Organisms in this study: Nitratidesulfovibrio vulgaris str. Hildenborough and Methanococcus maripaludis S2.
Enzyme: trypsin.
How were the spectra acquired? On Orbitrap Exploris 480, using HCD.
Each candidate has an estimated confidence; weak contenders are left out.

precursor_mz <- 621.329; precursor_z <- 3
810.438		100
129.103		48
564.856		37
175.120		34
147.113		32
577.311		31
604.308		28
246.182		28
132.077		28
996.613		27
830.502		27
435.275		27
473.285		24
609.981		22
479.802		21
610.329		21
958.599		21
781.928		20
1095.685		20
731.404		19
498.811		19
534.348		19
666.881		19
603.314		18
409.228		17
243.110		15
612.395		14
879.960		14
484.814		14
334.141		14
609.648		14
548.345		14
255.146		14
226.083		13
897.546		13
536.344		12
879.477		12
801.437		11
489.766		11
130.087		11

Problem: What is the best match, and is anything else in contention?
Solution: NQGTELQIHRPN(+0.98)GQIR (0.95)

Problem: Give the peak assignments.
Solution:
  175.12 y1
  226.08 b2-NH3
  243.11 b2
  473.29 y4
  489.77 y8^2
  666.88 y11^2
  731.40 y12^2
  781.93 y13^2
  801.44 y14-H2O^2
  810.44 y14^2

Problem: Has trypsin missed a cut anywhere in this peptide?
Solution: Zero missed sites.

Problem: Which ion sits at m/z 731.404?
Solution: That peak, m/z 731.404, is y12^2: the last 12 residues (ELQIHRPNGQIR), charge 2+.

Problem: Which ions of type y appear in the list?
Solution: y1, y4, y8, y11, y12, y13 and y14.